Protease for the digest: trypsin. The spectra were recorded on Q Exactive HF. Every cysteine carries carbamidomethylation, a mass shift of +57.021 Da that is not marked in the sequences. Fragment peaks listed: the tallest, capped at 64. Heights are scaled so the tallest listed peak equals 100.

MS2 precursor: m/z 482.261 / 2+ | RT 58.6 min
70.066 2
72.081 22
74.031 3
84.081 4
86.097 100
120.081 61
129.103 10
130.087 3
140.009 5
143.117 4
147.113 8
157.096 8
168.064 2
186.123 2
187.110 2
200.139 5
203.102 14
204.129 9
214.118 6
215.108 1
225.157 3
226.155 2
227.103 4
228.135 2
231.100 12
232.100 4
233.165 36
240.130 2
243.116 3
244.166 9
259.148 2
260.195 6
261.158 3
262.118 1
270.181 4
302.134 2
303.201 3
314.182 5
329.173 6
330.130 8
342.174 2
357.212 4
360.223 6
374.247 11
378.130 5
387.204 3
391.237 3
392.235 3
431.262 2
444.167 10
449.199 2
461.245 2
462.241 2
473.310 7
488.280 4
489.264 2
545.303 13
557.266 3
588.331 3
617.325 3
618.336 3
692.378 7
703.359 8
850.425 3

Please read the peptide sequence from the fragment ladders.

For precursor m/z 482.261 and charge 2+: neutral mass 962.507 Da.

The y ions, taken from the C-terminus, build up from water plus a proton (19.018):
y1 147.113: +128.095 = K
y2 260.195: +113.082 = L/I
y4 473.310: +213.115 = tentatively G + R, or N + V, order unknown
y5 588.331: +115.021 = D
y6 703.359: +115.028 = D
y7 850.425: +147.066 = F
The gap from the last y ion to the whole peptide (MH+) is 113.09, which corresponds to L/I

Result: LFDD[213.115]LK, incomplete where a mass is shown. Each L may be isoleucine.

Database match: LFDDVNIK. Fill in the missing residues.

Gap 213.115 -> VN (213.111)
Calculated mass 962.507 Da; observed 962.507 Da.

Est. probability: 0.99
What each peak is:
ion	m/z
y1	147.11
y2	260.20
y4	473.31
y5	588.33
y6	703.36
y7	850.43
b2	261.16
y1-H2O	129.10
y1-NH3	130.09
y3-NH3	357.21
a2	233.17
int(VN-CO)	186.12
int(NI-CO)	200.14
int(VN)	214.12
int(NI)	228.14
int(DDV)	330.13
int(FDD)	378.13
int(DDVN)	444.17
immonium V	72.08
immonium K-NH3	84.08
immonium L/I	86.10
immonium F	120.08
Likely interfering peptide: VGLFGGAGVGK/2 at m/z 481.28, with b2 157.10, b3 270.18, y3 303.20, y4 360.22, y5 431.26, y6 488.28, y7 545.30